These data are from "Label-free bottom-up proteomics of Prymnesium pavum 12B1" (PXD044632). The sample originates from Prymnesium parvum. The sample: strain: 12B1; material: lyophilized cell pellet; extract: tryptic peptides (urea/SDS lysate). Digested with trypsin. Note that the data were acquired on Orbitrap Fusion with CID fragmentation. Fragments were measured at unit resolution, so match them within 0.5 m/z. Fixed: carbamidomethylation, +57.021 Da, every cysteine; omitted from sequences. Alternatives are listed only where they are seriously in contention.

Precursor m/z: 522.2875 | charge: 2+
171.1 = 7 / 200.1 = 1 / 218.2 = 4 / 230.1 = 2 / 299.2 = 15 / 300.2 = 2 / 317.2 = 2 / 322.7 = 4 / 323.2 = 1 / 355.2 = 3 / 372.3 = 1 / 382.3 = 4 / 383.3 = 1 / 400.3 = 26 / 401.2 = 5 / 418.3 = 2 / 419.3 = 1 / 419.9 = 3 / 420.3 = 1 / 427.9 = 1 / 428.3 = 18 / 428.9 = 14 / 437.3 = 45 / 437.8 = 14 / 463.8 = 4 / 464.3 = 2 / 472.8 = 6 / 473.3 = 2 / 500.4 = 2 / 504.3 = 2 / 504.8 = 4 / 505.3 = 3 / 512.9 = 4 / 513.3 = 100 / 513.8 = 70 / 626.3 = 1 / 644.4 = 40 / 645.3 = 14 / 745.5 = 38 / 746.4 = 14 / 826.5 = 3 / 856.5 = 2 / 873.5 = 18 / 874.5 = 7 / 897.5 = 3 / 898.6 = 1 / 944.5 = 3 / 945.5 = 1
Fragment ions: y2 at 218.2 | y3 at 317.2 | y4 at 418.3 | y6 at 644.4 | y6++ at 322.7 | y7 at 745.5 | y8 at 873.5 | y8++ at 437.3 | y9 at 944.5 | y9++ at 472.8 | b2 at 171.1 | b3 at 299.2 | b4 at 400.3 | b8 at 826.5 | b9 at 897.5 | y8-H2O++ at 428.3 | y9-H2O++ at 463.8 | b4-H2O at 382.3 | prec-H2O++ at 513.3 | y6 M+1 at 645.3 | y7 M+1 at 746.4 | y8 M+1 at 874.5 | b9 M+1 at 898.6 | y9 M+1 at 945.5
Suggested sequence: VAQTPETVAK (confidence 99%)
Formula: C45H78N12O16
Calculated monoisotopic mass: 1042.5659 Da
Intensity explained: 73%
Cleavages seen: 8 of 9
Order not shown by the fragments: P5-E6